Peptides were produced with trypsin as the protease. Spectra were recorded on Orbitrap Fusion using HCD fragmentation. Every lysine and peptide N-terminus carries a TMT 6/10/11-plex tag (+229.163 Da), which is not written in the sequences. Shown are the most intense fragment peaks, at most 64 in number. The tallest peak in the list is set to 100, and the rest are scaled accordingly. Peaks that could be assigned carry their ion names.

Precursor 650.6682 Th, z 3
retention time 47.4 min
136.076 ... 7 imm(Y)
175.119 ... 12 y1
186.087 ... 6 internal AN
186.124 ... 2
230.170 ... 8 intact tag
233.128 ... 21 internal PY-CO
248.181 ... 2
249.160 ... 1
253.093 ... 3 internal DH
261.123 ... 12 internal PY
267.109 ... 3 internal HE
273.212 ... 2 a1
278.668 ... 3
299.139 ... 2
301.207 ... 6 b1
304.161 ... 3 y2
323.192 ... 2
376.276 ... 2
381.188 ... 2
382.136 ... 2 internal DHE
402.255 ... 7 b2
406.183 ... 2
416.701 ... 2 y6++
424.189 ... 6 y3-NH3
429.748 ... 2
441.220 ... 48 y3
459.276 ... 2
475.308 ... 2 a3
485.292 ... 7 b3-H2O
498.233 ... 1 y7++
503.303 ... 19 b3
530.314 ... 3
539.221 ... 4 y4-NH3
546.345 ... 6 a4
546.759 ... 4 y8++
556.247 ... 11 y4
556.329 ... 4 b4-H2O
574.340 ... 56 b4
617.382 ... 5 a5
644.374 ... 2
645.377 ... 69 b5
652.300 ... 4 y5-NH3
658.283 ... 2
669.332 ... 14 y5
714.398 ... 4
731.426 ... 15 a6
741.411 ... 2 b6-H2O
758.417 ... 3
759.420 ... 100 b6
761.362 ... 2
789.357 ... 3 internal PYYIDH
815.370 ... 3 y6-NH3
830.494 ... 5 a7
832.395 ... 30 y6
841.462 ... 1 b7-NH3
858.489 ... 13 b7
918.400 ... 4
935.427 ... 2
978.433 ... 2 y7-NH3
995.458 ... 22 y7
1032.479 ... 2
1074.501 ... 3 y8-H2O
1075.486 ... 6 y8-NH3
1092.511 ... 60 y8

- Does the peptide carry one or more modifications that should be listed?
  No.

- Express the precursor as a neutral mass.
  From (m/z − 1.00728) × 3 we get 1948.983 Da.

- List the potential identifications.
  ATTAANVPYYIDHER
Confidence: 99%